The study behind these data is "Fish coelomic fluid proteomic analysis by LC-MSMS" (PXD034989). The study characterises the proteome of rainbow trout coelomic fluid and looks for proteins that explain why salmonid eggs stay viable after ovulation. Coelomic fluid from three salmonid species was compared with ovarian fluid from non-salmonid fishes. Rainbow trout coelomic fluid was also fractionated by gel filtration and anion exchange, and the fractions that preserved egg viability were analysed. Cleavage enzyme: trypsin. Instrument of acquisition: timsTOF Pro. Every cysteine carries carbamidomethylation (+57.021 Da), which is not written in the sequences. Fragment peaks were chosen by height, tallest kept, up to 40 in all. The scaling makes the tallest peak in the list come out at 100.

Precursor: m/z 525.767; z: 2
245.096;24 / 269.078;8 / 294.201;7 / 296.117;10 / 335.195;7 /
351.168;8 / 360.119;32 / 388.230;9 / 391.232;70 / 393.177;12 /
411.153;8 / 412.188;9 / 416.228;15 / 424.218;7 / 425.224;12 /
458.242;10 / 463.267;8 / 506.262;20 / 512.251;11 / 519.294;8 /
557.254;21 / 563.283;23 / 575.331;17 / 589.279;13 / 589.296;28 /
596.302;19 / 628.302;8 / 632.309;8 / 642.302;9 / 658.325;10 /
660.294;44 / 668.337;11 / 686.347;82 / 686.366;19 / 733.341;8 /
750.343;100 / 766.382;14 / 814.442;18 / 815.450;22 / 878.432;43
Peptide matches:
#1 TAKPM[Oxidation]DPFK | very high
Chemical formula: C47H75N11O14S; Calculated mass: 1049.5216 Da; Backbone bonds with an ion: 4 of 8; From protein: Vitellogenin-like (LOC113039913, A0A6P6J7D4); Location: 1111-1119; Measured neutral mass: 1049.519 Da; Residues whose order the peaks leave open: T1-A2, P4-M5, P7-K9
Peak identities: 360.119 int PM[Oxidation]D, 391.232 y3, 506.262 y4, 589.296 y5-CH4SO, 596.302 b6-CH4SO, 642.302 b6-H2O, 660.294 b6, 686.347 y6-CH4SO, 750.343 y6, 814.442 y7-CH4SO, 878.432 y7